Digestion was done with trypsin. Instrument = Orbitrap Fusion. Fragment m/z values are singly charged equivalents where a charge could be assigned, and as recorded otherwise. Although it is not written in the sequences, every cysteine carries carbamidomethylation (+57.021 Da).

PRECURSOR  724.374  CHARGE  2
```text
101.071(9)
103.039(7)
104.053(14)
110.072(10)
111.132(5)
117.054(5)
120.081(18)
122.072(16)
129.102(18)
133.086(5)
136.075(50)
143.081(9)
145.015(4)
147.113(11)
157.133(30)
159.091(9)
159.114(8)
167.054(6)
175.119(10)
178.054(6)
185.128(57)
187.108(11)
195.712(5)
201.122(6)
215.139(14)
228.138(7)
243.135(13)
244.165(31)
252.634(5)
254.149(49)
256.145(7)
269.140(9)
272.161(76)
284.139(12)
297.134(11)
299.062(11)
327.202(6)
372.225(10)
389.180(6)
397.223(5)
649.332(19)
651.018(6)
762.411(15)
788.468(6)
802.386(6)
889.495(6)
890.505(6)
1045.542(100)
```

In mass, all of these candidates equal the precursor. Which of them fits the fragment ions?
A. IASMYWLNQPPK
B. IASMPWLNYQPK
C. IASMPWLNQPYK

IASMPWLNYQPK (B). Number of matched b and y ions: 5 for A, 8 for B and 6 for C.

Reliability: very strong, 99%
Peak identities:
* 147.11 = y1
* 244.17 = y2
* 372.23 = y3
* 649.33 = y5
* 762.41 = y6
* 1045.54 = y8
* 185.13 = b2
* 272.16 = b3
* 129.10 = y1-H2O
* 254.15 = b3-H2O
* 157.13 = a2
* 256.15 = int. PW-CO
* 284.14 = int. PW
* 389.18 = int. YQP
* 397.22 = int. PWL
* 802.39 = int. PWLNYQ
* 101.07 = immonium Q
* 104.05 = immonium M
* 136.08 = immonium Y
* 159.09 = immonium W